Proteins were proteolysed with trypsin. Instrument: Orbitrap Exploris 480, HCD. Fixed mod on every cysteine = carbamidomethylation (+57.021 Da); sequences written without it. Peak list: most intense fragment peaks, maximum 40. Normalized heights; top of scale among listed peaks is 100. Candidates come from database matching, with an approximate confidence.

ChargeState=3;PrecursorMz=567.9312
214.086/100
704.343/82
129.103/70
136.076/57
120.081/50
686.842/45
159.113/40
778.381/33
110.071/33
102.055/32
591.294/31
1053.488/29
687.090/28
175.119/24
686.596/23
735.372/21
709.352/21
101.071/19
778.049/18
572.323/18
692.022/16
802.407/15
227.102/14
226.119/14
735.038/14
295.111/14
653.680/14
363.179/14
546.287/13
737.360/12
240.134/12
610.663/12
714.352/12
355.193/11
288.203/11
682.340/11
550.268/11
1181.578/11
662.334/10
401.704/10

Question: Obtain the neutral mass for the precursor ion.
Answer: (m/z − 1.00728) × 3 = 1700.772 Da.

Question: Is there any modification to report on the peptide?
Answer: Yes, the peptide has oxidation on M2.

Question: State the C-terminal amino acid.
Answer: Arginine, i.e. R.

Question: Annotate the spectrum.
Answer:
704.34: y12^2
136.08: immonium Y
120.08: immonium F
102.06: immonium E
591.29: y10^2
1053.49: y9
175.12: y1
709.35: y5
295.11: b2
546.29: y4
288.20: y2
1181.58: y10

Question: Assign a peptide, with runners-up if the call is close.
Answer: FM(ox)PEKGSAEYEELR (99%)

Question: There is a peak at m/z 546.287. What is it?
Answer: m/z 546.287 corresponds to y4, i.e. the last 4 residues (EELR), charge 1+.

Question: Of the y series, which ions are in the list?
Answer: y1, y2, y4, y5, y9, y10 and y12.

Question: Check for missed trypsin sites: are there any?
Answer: Yes; the enzyme missed 1, after K5.